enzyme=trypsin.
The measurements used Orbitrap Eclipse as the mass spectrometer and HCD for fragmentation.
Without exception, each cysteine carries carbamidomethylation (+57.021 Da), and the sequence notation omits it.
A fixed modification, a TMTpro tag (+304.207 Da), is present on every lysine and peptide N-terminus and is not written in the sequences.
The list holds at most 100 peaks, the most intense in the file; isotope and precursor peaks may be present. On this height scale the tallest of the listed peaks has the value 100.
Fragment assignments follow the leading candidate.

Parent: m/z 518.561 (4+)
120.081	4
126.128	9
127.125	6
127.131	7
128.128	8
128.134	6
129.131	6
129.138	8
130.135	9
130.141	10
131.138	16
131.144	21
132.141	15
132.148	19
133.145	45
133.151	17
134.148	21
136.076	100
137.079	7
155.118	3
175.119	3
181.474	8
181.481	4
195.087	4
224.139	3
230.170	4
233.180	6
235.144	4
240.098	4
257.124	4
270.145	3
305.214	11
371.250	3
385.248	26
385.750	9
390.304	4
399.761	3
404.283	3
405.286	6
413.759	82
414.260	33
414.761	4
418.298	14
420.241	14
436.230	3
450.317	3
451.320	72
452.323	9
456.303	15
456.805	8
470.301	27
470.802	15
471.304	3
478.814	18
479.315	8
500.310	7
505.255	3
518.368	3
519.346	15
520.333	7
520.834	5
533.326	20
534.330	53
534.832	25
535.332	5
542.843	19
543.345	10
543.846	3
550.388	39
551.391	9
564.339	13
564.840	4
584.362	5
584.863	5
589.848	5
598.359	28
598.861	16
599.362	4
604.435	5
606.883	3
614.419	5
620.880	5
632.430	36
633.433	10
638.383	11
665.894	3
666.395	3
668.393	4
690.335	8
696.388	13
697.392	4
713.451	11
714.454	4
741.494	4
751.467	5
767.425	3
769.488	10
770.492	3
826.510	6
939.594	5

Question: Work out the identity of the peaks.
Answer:
y1 451.320
y2 550.388
y3 713.451
b1 418.298
b3 632.430
b4 769.488
b4²⁺ 385.248
b5 826.510
b5²⁺ 413.759
b6 939.594
b6²⁺ 470.301
b7²⁺ 534.330
b8²⁺ 598.359
b3-H2O 614.419
b8-NH3²⁺ 589.848
a1 390.304
a3 604.435
a4 741.494
internal-HG 195.087
internal-QQ 257.124
internal-HGLQ 436.230
imm. Y 136.076
intact tag 305.214
reporter 126.128
reporter 127.125
reporter 127.131
reporter 128.128
reporter 128.134
reporter 129.131
reporter 129.138
reporter 130.135
reporter 130.141
reporter 131.138
reporter 131.144
reporter 132.141
reporter 132.148
reporter 133.145
reporter 133.151
reporter 134.148
imm. Y 13C 137.079
b4²⁺ 13C 385.750
b5²⁺ 13C 414.260
b5²⁺ 13C2 414.761
y1 13C 452.323
b6²⁺ 13C 470.802
b6²⁺ 13C2 471.304
b7²⁺ 13C 534.832
b7²⁺ 13C2 535.332
y2 13C 551.391
b8²⁺ 13C 598.861
b8²⁺ 13C2 599.362
b3 13C 633.433
y3 13C 714.454
b4 13C 770.492

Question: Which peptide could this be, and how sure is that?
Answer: LTLHGLQQYYVK
Assignment confidence: 0.99
Runners-up: none close

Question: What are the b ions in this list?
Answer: b1, b3, b4, b5, b6, b7 and b8.